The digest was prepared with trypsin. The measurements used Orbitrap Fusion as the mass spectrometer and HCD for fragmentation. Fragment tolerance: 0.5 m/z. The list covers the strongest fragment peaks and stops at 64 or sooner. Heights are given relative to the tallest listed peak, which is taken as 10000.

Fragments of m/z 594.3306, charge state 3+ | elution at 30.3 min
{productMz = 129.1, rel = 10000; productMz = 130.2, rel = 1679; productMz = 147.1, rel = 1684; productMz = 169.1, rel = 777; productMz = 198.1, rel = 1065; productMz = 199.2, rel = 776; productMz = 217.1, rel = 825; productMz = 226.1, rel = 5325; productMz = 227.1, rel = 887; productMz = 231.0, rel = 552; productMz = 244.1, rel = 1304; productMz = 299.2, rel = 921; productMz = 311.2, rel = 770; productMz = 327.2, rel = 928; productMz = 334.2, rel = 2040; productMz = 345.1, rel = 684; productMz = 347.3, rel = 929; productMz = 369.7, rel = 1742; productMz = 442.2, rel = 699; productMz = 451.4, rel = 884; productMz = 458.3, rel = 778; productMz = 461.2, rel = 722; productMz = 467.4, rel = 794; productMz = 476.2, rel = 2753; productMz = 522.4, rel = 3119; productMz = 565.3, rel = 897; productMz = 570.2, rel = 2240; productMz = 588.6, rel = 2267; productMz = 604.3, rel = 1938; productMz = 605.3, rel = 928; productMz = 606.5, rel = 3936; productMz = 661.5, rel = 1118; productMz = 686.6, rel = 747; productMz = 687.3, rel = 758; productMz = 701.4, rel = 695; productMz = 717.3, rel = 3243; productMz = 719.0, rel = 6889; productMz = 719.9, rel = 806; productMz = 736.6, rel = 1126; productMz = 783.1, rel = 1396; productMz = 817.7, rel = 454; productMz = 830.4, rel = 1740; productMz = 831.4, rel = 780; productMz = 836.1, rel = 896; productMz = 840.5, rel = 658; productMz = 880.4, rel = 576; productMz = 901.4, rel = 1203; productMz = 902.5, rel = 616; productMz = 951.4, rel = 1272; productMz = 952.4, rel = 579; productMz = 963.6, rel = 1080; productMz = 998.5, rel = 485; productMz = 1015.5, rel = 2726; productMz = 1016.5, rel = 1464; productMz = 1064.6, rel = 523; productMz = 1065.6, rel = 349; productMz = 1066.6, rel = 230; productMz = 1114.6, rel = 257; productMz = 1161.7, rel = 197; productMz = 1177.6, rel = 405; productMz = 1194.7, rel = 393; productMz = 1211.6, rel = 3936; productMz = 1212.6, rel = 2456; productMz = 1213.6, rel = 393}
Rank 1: TDKPQPVNALLKEAEK, 99%
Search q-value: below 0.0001
Peak assignments: 129.1 y1-H2O, 719.0 y13++, 606.5 y11++, 1211.6 y11, 717.3 y6, 522.4 y14+++, 476.2 y4 or b9++, 1015.5 y9, 1212.6 y11 M+1, 588.6 precursor-H2O+++, 570.2 b5, 334.2 b6++, 604.3 y5, 830.4 y7, 147.1 y1, 1016.5 y9 M+1, 783.1 y14++, 951.4 b9, 901.4 y8, 661.5 y12-H2O++, 605.3 y5 M+1, 451.4 y8++, 217.1 b2, 442.2 b4, 345.1 b3, 840.5 y15++, 902.5 y8 M+1, 952.4 b9 M+1, 880.4 b8, 1064.6 b10, 998.5 y9-NH3, 1177.6 b11, 1194.7 y11-NH3, 1065.6 b10 M+1, 1114.6 y10